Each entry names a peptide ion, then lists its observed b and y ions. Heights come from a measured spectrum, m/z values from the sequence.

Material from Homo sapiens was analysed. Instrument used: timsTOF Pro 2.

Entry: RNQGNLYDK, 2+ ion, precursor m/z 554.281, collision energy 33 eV
m/z 399.210 I 575 (b3)
m/z 456.231 I 999 (b4)
m/z 570.274 I 741 (b5)
m/z 683.358 I 969 (b6)
m/z 846.422 I 318 (b7)
m/z 961.449 I 636 (b8)

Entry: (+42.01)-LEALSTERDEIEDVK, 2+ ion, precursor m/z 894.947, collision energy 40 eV
m/z 361.208 I 573 (y3)
m/z 490.251 I 999 (y4)
m/z 603.335 I 759 (y5)
m/z 1003.505 I 697 (y8)
m/z 1132.548 I 441 (y9)
m/z 1186.559 I 70 (b10)
m/z 1233.596 I 519 (y10)

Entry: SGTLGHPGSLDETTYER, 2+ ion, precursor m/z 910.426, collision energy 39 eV
m/z 553.273 I 999 (b6)
m/z 568.273 I 753 (y4)
m/z 913.390 I 154 (y7)
m/z 1026.474 I 323 (y8)
m/z 1113.506 I 784 (y9)
m/z 1267.580 I 138 (y11)

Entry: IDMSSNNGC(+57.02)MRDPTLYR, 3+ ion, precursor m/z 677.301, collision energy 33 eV
m/z 229.118 I 158 (b2)
m/z 360.159 I 528 (b3)
m/z 451.266 I 122 (y3)
m/z 606.287 I 165 (y9(2+))
m/z 634.797 I 194 (y10(2+))
m/z 649.367 I 316 (y5)
m/z 691.819 I 194 (y11(2+))
m/z 748.840 I 345 (y12(2+))
m/z 764.394 I 172 (y6)
m/z 790.319 I 248 (b14(2+))
m/z 792.356 I 270 (y13(2+))
m/z 835.872 I 999 (y14(2+))
m/z 901.393 I 280 (y15(2+))
m/z 958.906 I 420 (y16(2+))

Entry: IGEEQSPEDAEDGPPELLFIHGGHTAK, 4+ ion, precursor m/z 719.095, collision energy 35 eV
m/z 218.150 I 175 (y2)
m/z 300.155 I 85 (b3)
m/z 319.198 I 142 (y3)
m/z 354.183 I 137 (y7(2+))
m/z 429.198 I 254 (b4)
m/z 456.257 I 125 (y4)
m/z 484.259 I 234 (y9(2+))
m/z 513.278 I 156 (y5)
m/z 540.801 I 173 (y10(2+))
m/z 557.257 I 463 (b5)
m/z 570.299 I 131 (y6)
m/z 597.343 I 372 (y11(2+))
m/z 644.289 I 448 (b6)
m/z 661.864 I 146 (y12(2+))
m/z 707.358 I 779 (y7)
m/z 710.391 I 830 (y13(2+))
m/z 741.341 I 127 (b7)
m/z 758.917 I 999 (y14(2+))
m/z 787.428 I 260 (y15(2+))
m/z 820.442 I 180 (y8)
m/z 844.941 I 285 (y16(2+))
m/z 870.384 I 114 (b8)
m/z 909.463 I 222 (y17(2+))
m/z 944.981 I 196 (y18(2+))
m/z 967.511 I 146 (y9)
m/z 985.411 I 205 (b9)
m/z 1002.495 I 190 (y19(2+))
m/z 1056.448 I 253 (b10)
m/z 1067.016 I 150 (y20(2+))
m/z 1080.595 I 165 (y10)
m/z 1115.542 I 123 (y21(2+))
m/z 1185.491 I 99 (b11)
m/z 1193.679 I 173 (y11)
m/z 1223.088 I 175 (y23(2+))
m/z 1300.518 I 82 (b12)
m/z 1322.722 I 116 (y12)
m/z 1357.539 I 89 (b13)
m/z 1419.774 I 234 (y13)
m/z 1454.592 I 17 (b14)

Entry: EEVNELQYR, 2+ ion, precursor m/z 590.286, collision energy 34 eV
m/z 466.241 I 855 (y3)
m/z 579.325 I 766 (y4)
m/z 708.367 I 999 (y5)
m/z 822.410 I 788 (y6)
m/z 921.479 I 599 (y7)

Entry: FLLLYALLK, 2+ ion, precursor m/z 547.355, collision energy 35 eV
m/z 261.160 I 999 (b2)
m/z 720.465 I 692 (y6)
m/z 833.549 I 761 (y7)
m/z 834.512 I 663 (b7)
m/z 946.634 I 504 (y8)

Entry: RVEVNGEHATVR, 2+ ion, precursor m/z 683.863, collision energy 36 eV
m/z 385.219 I 726 (b3)
m/z 484.288 I 534 (b4)
m/z 583.331 I 999 (y5)
m/z 598.331 I 159 (b5)
m/z 655.352 I 216 (b6)
m/z 712.374 I 749 (y6)
m/z 784.395 I 897 (b7)
m/z 921.454 I 386 (b8)
m/z 982.506 I 375 (y9)
m/z 992.491 I 409 (b9)
m/z 1111.549 I 352 (y10)
m/z 1192.607 I 500 (b11)
m/z 1210.617 I 431 (y11)